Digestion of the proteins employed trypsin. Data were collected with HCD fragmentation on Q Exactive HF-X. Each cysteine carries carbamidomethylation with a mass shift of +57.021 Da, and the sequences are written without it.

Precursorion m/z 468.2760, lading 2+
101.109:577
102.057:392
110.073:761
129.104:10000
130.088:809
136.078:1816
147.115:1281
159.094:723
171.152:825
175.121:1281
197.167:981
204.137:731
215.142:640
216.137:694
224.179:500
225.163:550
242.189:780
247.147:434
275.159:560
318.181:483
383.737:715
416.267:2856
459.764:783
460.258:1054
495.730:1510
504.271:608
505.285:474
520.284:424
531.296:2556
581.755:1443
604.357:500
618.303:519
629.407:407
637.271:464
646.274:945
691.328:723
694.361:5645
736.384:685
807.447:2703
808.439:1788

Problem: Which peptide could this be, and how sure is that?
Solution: KLYN(deam)GALR
Confidence: very high, 99%

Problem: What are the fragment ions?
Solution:
y1: 175.121
y4: 416.267
y5: 531.296
y6: 694.361
y7: 807.447
b2: 242.189
b4: 520.284
b2-H2O: 224.179
b2-NH3: 225.163
a1: 101.109
prec-NH3²⁺: 459.764
imm(Y): 136.078

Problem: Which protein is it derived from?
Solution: Class I SAM-dependent RNA methyltransferase (MX635_11440, A0A2R8A113, Carnobacterium divergens), residues 357 to 364; it is shared, with other genes numbering 2.